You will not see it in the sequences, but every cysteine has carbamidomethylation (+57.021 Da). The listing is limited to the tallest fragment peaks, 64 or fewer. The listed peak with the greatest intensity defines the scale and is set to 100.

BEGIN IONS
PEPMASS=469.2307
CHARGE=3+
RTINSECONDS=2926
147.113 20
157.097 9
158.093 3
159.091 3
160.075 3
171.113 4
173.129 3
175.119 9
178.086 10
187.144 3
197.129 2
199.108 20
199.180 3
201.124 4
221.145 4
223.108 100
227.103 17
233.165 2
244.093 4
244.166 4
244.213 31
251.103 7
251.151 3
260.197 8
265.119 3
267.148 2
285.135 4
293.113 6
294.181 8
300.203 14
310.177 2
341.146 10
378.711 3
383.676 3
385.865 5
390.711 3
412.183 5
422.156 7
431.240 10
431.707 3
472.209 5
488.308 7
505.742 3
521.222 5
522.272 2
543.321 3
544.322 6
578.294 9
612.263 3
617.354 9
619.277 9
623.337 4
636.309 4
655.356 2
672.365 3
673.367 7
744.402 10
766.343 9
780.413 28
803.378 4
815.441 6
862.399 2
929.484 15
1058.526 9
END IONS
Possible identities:
1. SYPENAAELHFK - 99%
Mods: none
Formula: C64H92N16O20
Monoisotopic mass: 1404.6674 Da
Mass error: +2.1 ppm
Intensity explained: 44%
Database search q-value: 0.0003
Species: Entamoeba histolytica
Order not shown by the fragments: S1-Y2
Fragment annotation: 147.11 (y1), 294.18 (y2), 431.24 (y3), 544.32 (y4), 673.37 (y5), 744.40 (y6), 815.44 (y7), 929.48 (y8), 1058.53 (y9), 578.29 (y10^2), 385.87 (y10^3), 251.10 (b2), 655.36 (y5-H2O), 223.11 (a2), 341.15 (int. PEN), 412.18 (int. PENA), 612.26 (int. PENAAE)

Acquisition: Species of origin: Entamoeba histolytica HM-1:IMSS. Sample conditions: strain: HM-1:IMSS; material: trophozoites; genotype: empty vector (pEhEx-HA mock); treatment: DSP crosslinking; medium: BIS medium; extract: anti-HA co-immunoprecipitation eluate. Proteolysis: trypsin. Tandem mass spectra were obtained on Orbitrap Fusion Lumos.